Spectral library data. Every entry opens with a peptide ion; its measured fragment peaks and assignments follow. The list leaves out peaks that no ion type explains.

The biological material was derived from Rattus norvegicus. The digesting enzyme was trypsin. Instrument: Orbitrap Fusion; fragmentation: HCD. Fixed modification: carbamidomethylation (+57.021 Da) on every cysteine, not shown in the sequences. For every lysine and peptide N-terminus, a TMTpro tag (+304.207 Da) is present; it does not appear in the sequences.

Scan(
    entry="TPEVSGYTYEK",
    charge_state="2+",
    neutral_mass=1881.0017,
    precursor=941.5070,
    mz=[1476.753, 1250.658, 1151.589, 1139.589, 1064.557, 1038.541, 1010.547, 1007.536, 932.501, 875.479, 844.473, 818.457, 743.425, 731.425, 703.431, 632.357, 604.362, 580.362, 451.320, 406.262, 378.267, 326.171, 305.214, 227.103],
    intensity=[209, 52, 169, 60, 121, 69, 43, 49, 48, 61, 177, 65, 172, 151, 61, 243, 45, 198, 356, 1000, 257, 77, 286, 107],
    annotation=["y10", "y8", "y7", "b8", "y6", "b7", "a7", "y5", "p-H2O++", "b6", "y4", "b5", "y3", "b4", "a4", "b3", "a3", "y2", "y1", "b1", "a1", "internal-PEV", "whole tag", "internal-PE"]
)
Confidence in the match: 99%

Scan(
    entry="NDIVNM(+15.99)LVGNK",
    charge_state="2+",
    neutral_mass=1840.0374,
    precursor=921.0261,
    mz=[1155.670, 1130.684, 1120.601, 1056.600, 1031.616, 1007.513, 943.516, 917.573, 889.026, 860.479, 834.536, 832.485, 746.436, 721.452, 718.441, 647.368, 622.384, 565.363, 534.284, 451.320, 419.258, 305.215],
    intensity=[177, 118, 97, 193, 174, 142, 230, 114, 589, 342, 120, 136, 376, 296, 97, 539, 887, 157, 1000, 508, 276, 396],
    annotation=["b8-CH4SO", "y8-CH4SO", "b7", "b7-CH4SO", "y7-CH4SO", "b6", "b6-CH4SO", "y6-CH4SO", "p-CH4SO++", "b5", "y5", "a5", "b4", "y4", "a4", "b3", "y3", "y2", "b2", "y1", "b1", "whole tag"]
)
Confidence in the match: 99%

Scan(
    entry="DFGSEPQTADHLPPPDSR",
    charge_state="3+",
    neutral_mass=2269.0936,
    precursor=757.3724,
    mz=[1352.628, 1065.516, 918.479, 840.405, 822.393, 812.410, 781.420, 745.849, 745.348, 711.363, 668.336, 651.309, 624.331, 571.283, 554.256, 513.231, 474.230, 420.241, 407.193, 310.140, 305.214, 262.151, 226.119, 175.119],
    intensity=[170, 51, 97, 490, 50, 89, 98, 71, 64, 115, 1000, 53, 63, 146, 59, 83, 71, 120, 107, 83, 192, 790, 103, 67],
    annotation=["b10", "b7", "y8", "b5", "b5-H2O", "a5", "y7", "b11++ 13C", "b11++", "b4", "y6", "y6-NH3", "b3", "y5", "y5-NH3", "internal-PQTAD", "y4", "b1", "internal-PPPD", "internal-PPD", "whole tag", "y2", "internal-PQ", "y1"]
)
Confidence in the match: 99%

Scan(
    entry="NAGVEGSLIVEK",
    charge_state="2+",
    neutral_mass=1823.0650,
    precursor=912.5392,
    mz=[1373.757, 1334.784, 1244.716, 1178.693, 1145.648, 1049.651, 1032.563, 1014.553, 1004.570, 919.479, 905.599, 904.028, 903.533, 901.469, 891.484, 832.448, 792.515, 775.427, 679.431, 646.384, 618.389, 580.362, 562.352, 547.316, 490.294, 462.300, 451.320, 419.257, 305.214],
    intensity=[183, 130, 285, 169, 553, 274, 650, 199, 158, 431, 150, 137, 113, 174, 125, 190, 318, 501, 782, 639, 307, 787, 124, 580, 381, 213, 1000, 810, 456],
    annotation=["b11", "y10", "b10", "y8", "b9", "y7", "b8", "b8-H2O", "a8", "b7", "y5", "p-NH3++", "p-H2O++", "b7-H2O", "a7", "b6", "y4", "b5", "y3", "b4", "a4", "y2", "y2-H2O", "b3", "b2", "a2", "y1", "b1", "whole tag"]
)
Confidence in the match: 99%

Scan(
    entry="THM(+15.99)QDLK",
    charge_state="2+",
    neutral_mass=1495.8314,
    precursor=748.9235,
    mz=[1027.584, 982.527, 954.527, 933.441, 890.526, 869.443, 807.489, 790.463, 754.416, 716.923, 679.431, 626.357, 564.404, 543.321, 515.326, 451.320, 406.262, 378.267, 305.214],
    intensity=[150, 96, 62, 85, 144, 283, 117, 59, 55, 1000, 102, 123, 316, 225, 353, 222, 236, 59, 165],
    annotation=["y6-CH4SO", "b6-CH4SO", "y5", "b5", "y5-CH4SO", "b5-CH4SO", "y4", "y4-NH3", "b4-CH4SO", "p-CH4SO++", "y3", "b3-CH4SO", "y2", "b2", "a2", "y1", "b1", "a1", "whole tag"]
)
Confidence in the match: 99%